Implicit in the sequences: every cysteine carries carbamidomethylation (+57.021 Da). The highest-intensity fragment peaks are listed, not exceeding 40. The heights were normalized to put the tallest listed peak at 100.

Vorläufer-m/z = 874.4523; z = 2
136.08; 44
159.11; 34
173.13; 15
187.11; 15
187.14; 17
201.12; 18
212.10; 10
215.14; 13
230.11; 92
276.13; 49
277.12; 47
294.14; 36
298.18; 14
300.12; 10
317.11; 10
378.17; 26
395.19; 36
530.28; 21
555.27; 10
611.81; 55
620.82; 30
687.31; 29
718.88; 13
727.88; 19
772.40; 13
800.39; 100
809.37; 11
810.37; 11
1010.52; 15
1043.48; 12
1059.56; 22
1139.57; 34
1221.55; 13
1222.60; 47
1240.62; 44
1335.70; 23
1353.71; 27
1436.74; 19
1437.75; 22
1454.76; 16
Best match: ISADYHLPLETITQF
Estimated probability: 99%
Modified residues: none; Monoisotopic mass: 1746.8829 Da; Mass error: +4.1 ppm; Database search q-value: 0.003; Order not fixed by the main ion series: I1-S2, A3-H6, P8-L9, Q14-F15
Identified fragments: 800.39 [b7] | 230.11 [TQ internal] | 611.81 [b11-H2O²⁺] | 276.13 [y2-H2O] | 277.12 [y2-NH3] | 1222.60 [b11-H2O] | 136.08 [imm. Y] | 1240.62 [b11] | 294.14 [y2] | 395.19 [y3] | 1139.57 [b10] | 620.82 [b11²⁺] | 687.31 [b6] | 1353.71 [b12] | 378.17 [y3-NH3] | 1335.70 [b12-H2O] | 1437.75 [b13-H2O isotope] | 727.88 [b13²⁺] | 1436.74 [b13-H2O] | 201.12 [b2] | 187.14 [TI-CO internal] | 1454.76 [b13] | 173.13 [a2] | 1010.52 [b9] | 215.14 [TI internal] | 772.40 [a7] | 718.88 [b13-H2O²⁺] | 212.10 [TQ-H2O internal]

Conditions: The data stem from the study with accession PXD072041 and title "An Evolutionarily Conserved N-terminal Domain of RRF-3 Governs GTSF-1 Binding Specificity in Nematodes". Species in the dataset: Caenorhabditis briggsae and Pristionchus pacificus. Conditions of this sample: material: whole animals (gravid adults); genotype: wild type; treatment: IgG control (rabbit IgG); time: adult; extract: immunoprecipitation. The proteins had been digested by trypsin. Fragmentation was carried out by HCD, with Q Exactive Plus as the instrument.